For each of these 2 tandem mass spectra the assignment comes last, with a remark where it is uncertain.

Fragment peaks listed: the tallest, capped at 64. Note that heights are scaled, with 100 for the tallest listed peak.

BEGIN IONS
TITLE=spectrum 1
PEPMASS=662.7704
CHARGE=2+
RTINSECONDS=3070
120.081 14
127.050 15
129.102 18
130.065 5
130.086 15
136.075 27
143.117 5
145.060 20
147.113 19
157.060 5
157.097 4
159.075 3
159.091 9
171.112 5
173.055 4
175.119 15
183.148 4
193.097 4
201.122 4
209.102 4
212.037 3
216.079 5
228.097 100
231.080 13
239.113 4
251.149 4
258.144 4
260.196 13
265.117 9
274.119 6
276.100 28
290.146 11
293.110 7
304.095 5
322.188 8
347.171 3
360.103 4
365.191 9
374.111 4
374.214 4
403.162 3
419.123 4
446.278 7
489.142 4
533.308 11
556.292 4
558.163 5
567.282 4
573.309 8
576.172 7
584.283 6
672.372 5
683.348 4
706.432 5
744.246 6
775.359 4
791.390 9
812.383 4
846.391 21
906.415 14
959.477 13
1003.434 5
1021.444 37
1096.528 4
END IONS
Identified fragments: y1 at 147.11; y2 at 260.20; y3 at 446.28; y4 at 533.31; y6 at 791.39; y7 at 906.42; y8 at 1021.44; b1 at 173.06; b2 at 304.10; b3 at 419.12; y1-18 at 129.10; y1-17 at 130.09; y8-18 at 1003.43; a1 at 145.06; a2 at 276.10; internal-DDE at 360.10; internal-ESW at 403.16; internal-DDEE at 489.14; immonium W at 159.09
Rank 1: [Carbamidomethyl]-DMDDEESWIK
Match probability: 0.70
Next best: D[Carbamidomethyl]MDDEESWIK (prob. 0.10); DM[Carbamidomethyl]DDEESWIK (prob. 0.05)

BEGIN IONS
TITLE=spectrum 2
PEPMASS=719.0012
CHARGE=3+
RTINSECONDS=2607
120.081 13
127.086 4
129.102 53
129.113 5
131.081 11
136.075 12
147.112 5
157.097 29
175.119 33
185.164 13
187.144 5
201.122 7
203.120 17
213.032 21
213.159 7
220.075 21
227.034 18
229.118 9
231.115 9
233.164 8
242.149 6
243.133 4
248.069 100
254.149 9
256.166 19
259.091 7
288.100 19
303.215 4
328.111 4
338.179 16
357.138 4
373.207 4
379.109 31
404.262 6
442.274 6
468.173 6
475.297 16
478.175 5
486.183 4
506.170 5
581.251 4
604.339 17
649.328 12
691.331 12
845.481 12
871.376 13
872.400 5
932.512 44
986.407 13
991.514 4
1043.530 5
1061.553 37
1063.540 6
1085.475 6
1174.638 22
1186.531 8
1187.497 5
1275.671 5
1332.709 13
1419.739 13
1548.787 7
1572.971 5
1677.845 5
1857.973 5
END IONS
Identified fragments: y1 at 175.12; y2 at 303.22; y3 at 404.26; y4 at 475.30; y5 at 604.34; y7 at 845.48; y8 at 932.51; y9 at 1061.55; y10 at 1174.64; y12 at 1332.71; y13 at 1419.74; y14 at 1548.79; b2 at 248.07; b3 at 379.11; b4 at 478.18; a2 at 220.08; internal-VE-28 at 201.12; internal-MV-28 at 203.12; internal-VE at 229.12; internal-MV at 231.12; internal-QL at 242.15; internal-LE at 243.13; internal-EE at 259.09; immonium R at 129.11
Rank 1: SC[Carbamidomethyl]MVEESGTLESQLEATKR
Match probability: 0.90
Elemental formula: C86H147N25O35S2

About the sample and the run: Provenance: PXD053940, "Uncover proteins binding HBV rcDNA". Taxonomy: Homo sapiens. Host proteins taking part in repair of hepatitis B virus relaxed circular DNA into cccDNA were sought with an in vitro repair system. Streptavidin beads carrying biotinylated HBV rcDNA, or beads without rcDNA as control, were incubated with HepG2-NTCP-K7 cell extract, and the bound proteins were identified by mass spectrometry. Protease for the digest: trypsin. The peptide ions were fragmented by HCD; the mass spectrometer was Orbitrap Exploris 480.